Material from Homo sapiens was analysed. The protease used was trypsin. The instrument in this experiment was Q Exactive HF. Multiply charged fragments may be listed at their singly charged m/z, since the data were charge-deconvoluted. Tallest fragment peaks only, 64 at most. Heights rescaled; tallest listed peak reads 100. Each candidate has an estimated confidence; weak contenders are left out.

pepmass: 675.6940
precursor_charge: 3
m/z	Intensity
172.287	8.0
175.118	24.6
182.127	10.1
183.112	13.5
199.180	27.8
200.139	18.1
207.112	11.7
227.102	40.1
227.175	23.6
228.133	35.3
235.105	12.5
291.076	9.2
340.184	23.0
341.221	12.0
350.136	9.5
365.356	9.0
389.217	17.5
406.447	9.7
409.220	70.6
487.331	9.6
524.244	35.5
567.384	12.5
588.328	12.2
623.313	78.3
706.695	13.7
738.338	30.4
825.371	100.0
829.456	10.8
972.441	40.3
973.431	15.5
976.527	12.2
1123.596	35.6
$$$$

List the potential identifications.
LLVQLFPELFSDVDFSR
Estimated confidence: confident, 99%

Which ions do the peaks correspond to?
  175.12 y1
  199.18 a2
  200.14 int. VQ-CO
  207.11 int. FS-CO
  227.10 int. PE
  227.18 b2
  228.13 int. VQ
  235.11 int. FS
  340.18 int. PEL
  350.14 int. FSD
  389.22 int. QLF
  409.22 y3
  524.24 y4
  567.38 b5
  623.31 y5
  738.34 y6
  825.37 y7
  972.44 y8

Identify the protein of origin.
BEN domain-containing protein 3 (BEND3, Q5T5X7), residues 270 to 286.

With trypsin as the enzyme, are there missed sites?
Missed cleavages: none.

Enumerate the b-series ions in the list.
b2 and b5.

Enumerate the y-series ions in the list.
y1, y3, y4, y5, y6, y7 and y8.